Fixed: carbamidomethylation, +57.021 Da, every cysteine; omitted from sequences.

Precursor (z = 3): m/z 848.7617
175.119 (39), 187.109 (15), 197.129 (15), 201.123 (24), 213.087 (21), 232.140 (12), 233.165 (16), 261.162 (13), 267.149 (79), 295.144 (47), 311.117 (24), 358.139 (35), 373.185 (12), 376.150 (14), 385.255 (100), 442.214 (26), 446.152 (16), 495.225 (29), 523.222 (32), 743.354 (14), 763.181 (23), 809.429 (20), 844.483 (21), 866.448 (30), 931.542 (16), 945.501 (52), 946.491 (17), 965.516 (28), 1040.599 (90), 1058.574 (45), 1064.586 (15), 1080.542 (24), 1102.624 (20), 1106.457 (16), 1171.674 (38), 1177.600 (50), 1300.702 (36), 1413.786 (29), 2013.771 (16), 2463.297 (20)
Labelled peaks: 175.119 -> y1+ +R; 385.255 -> y3+ +PL; 945.501 -> y8+; 1058.574 -> y9+ +L; 1171.674 -> y10+ +I; 1300.702 -> y11+ +E; 1413.786 -> y12+ +L; 295.144 -> b2+ +FF; 442.214 -> b3+ +F; 267.149 -> a2+; 201.123 -> int. LS; 213.087 -> int. DP; 233.165 -> int. FL-CO; 261.162 -> int. FL; 446.152 -> int. SNDE
Best match: FFFLSNDEMLEILSETKDPLR, probability 0.90
Modified residues: none
Calculated monoisotopic mass: 2543.2618 Da
Intensity explained: 49%
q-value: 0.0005
Residues whose order the peaks leave open: L4-M9, S14-D18, P19-L20

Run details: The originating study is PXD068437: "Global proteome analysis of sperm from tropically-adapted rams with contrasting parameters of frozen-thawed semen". Biological source: Ovis aries. Experimental condition: strain: hair sheep. Digestion enzyme: trypsin. Which instrument? Q Exactive Plus.